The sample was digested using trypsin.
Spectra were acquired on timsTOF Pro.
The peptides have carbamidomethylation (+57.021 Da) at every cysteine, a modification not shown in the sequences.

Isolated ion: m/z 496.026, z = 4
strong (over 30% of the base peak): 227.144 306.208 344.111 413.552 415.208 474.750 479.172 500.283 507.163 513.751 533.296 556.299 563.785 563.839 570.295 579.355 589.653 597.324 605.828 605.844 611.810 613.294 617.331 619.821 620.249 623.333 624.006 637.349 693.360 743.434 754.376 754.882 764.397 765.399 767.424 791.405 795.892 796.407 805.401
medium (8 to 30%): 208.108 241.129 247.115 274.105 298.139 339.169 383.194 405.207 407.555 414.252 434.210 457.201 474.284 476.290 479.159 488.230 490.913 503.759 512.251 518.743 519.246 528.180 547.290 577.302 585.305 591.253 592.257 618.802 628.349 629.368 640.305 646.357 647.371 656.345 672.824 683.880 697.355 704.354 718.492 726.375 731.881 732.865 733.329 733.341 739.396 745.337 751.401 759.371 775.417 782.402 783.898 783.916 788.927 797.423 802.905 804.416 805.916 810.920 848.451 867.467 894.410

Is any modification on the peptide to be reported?
No, none.

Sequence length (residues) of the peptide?
17 residues in total.

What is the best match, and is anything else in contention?
- LTREPEEQRVPLGDTLK (0.99)

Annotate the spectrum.
274.11 [internal GDT], 383.19 [internal PLGD], 413.55 [b10+++], 500.28 [b4], 533.30 [y5], 563.84 [y10++], 570.30 [b9++], 589.65 [y15+++], 597.32 [b5], 619.82 [b10++], 623.33 [y16+++], 628.35 [y11++], 640.31 [internal PEEQR], 683.88 [y12-H2O++], 726.38 [b6], 743.43 [y7], 797.42 [y14-NH3++], 805.92 [y14++], 810.92 [b14++]

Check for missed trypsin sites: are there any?
Missed cleavages: 2; C-terminal to R3 and R9.

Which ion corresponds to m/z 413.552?
The identity of the m/z 413.552 peak is b10+++: the first 10 residues (LTREPEEQRV), charge 3+.